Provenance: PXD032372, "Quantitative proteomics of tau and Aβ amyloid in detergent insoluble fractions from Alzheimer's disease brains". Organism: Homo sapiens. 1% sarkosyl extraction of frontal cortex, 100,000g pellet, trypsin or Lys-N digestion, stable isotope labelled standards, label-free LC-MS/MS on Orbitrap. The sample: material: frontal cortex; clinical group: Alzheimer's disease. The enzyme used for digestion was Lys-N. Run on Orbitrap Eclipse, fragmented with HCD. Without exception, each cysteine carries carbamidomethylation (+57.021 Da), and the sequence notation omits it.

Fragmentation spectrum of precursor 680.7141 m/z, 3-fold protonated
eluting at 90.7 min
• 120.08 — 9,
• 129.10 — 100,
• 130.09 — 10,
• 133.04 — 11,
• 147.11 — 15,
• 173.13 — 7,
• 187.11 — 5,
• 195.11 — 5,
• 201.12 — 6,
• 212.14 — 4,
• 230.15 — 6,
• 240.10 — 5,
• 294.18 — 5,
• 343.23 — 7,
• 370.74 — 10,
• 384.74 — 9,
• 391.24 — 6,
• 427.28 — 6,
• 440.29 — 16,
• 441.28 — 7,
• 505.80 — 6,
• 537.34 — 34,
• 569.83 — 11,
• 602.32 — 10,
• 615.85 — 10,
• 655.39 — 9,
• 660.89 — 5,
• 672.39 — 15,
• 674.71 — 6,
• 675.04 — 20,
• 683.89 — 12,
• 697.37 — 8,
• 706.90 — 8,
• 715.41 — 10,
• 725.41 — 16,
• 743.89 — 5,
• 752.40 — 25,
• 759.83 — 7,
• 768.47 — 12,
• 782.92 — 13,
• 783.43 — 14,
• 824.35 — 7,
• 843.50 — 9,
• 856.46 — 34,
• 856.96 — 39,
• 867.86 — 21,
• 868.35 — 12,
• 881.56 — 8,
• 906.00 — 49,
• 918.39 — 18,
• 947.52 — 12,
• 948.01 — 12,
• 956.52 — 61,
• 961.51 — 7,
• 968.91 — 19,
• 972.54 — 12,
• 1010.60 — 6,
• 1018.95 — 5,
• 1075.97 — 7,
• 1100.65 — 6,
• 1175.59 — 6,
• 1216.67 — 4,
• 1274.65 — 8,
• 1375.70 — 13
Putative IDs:
1) KTVFDEAIRAVLCPPPVK, probability 99%
Modified residues: only the fixed ones
Error: -1.6 ppm
Intensity explained: 66%
Neutral mass: 2039.120 Da
Annotation: 147.11 [y1] | 343.23 [y3] | 440.29 [y4] | 537.34 [y5] | 697.37 [y6] | 660.89 [y12²⁺] | 725.41 [y13²⁺] | 782.92 [y14²⁺] | 856.46 [y15²⁺] | 906.00 [y16²⁺] | 956.52 [y17²⁺] | 230.15 [b2] | 615.85 [b11²⁺] | 672.39 [b12²⁺] | 752.40 [b13²⁺] | 947.52 [b17²⁺] | 129.10 [y1-H2O] | 130.09 [y1-NH3] | 948.01 [y17-NH3²⁺] | 212.14 [b2-H2O] | 743.89 [b13-NH3²⁺] | 674.71 [p-H2O³⁺] | 675.04 [p-NH3³⁺] | 173.13 [int(TV-CO)] | 195.11 [int(PP)] | 201.12 [int(TV)] | 294.18 [int(PPV)] | 391.24 [int(PPPV)] | 120.08 [imm(F)] | 133.04 [imm(C(cam))] | 783.43 [y14²⁺ M+1] | 856.96 [y15²⁺ M+1]